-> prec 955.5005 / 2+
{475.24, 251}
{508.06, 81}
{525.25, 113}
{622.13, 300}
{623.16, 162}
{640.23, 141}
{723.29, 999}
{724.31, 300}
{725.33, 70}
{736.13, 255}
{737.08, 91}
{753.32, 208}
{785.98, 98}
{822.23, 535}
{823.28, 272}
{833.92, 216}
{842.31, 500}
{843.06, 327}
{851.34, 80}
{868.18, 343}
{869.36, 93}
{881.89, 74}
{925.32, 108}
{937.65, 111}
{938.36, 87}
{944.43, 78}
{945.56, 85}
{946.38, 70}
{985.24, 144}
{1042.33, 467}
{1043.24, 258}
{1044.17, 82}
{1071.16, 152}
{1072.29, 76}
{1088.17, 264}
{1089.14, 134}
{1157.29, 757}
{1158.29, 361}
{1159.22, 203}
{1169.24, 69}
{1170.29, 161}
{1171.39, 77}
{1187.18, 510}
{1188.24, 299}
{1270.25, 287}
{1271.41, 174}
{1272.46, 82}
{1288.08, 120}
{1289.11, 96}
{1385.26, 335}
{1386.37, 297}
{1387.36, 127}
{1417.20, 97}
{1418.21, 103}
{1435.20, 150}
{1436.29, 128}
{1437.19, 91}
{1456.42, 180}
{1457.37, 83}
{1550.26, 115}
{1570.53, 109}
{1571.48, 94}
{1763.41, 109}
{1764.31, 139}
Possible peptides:
1. LILNADIDGYVTFDNVK [firm]
Chemical formula: C87H136N20O28
Monoisotopic mass: 1908.9833 Da
Precursor error: +1.7 ppm
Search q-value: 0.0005
Source protein: D-xylose-binding periplasmic protein (xylF, A0A1C0XEN6)
Residues: 118-134
Precursor neutral mass: 1908.986 Da
Assignments: 475.24 = y(4); 622.13 = y(5); 723.29 = y(6); 822.23 = y(7); 985.24 = y(8); 1042.33 = y(9); 1157.29 = y(10); 1270.25 = y(11); 1385.26 = y(12); 1456.42 = y(13); 1570.53 = y(14); 785.98 = y(14)²⁺; 842.31 = y(15)²⁺; 525.25 = b(5); 640.23 = b(6); 753.32 = b(7); 868.18 = b(8); 925.32 = b(9); 1088.17 = b(10); 1187.18 = b(11); 508.06 = b(5)-NH3; 736.13 = b(7)-NH3; 851.34 = b(8)-NH3; 1071.16 = b(10)-NH3; 1169.24 = b(11)-H2O; 1170.29 = b(11)-NH3; 724.31 = y(6)+i; 737.08 = b(7)-NH3+i; 823.28 = y(7)+i; 869.36 = b(8)+i; 1043.24 = y(9)+i; 1072.29 = b(10)-NH3+i; 1089.14 = b(10)+i; 1158.29 = y(10)+i; 1171.39 = b(11)-NH3+i; 1188.24 = b(11)+i; 1386.37 = y(12)+i; 1457.37 = y(13)+i; 1571.48 = y(14)+i

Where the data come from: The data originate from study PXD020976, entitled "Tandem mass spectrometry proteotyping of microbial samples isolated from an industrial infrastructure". For digestion, trypsin was used. What were the spectra measured on? LTQ Orbitrap. Fragment m/z values are accurate only to about 0.5.